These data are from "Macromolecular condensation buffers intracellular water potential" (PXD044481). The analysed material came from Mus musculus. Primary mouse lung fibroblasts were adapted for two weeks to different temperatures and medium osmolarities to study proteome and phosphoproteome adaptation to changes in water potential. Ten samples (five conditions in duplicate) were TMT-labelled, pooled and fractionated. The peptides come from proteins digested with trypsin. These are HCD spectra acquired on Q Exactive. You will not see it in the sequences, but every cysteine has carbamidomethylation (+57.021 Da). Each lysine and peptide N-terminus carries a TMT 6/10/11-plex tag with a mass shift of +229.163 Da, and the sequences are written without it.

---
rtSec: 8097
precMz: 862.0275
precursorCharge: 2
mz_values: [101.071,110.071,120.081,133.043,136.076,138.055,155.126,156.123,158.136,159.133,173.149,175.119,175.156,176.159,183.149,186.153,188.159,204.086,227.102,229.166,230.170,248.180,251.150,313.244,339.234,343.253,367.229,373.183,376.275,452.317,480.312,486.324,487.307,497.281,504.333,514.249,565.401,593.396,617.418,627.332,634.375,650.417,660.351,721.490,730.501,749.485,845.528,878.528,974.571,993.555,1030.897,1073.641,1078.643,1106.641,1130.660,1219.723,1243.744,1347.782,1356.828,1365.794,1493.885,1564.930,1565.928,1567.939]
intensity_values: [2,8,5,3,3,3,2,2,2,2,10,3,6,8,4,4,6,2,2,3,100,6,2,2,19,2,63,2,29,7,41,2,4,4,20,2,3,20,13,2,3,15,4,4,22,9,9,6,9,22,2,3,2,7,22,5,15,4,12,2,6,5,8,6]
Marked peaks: 230.170 (whole tag) | 367.229 (b1) | 480.312 (b2) | 376.275 (y1) | 730.501 (y4) | 1130.660 (y8) | 993.555 (b7) | 504.333 (y2) | 593.396 (b3) | 339.234 (a1) | 650.417 (b4) | 1243.744 (y9) | 617.418 (y3) | 1356.828 (y10) | 974.571 (y6) | 845.528 (y5) | 749.485 (b5) | 110.071 (imm. H) | 1106.641 (b8) | 452.317 (a2) | 878.528 (b6) | 1219.723 (b9) | 721.490 (a5) | 497.281 (b7(2+)) | 1347.782 (b10) | 487.307 (y2-17) | 565.401 (a3) | 1073.641 (y7) | 1078.643 (a8) | 101.071 (imm. Q) | 486.324 (y2-18)
Putative peptide: HLLGVEDLLQK (confident)
Modifications: only the fixed ones; Chemical formula: C73[13C]8H137N17[15N]2O21; Precursor mass error: -2.4 ppm; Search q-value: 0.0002; Taxon: Mus musculus; Neutral mass: 1722.040 Da; Residues whose order the peaks leave open: none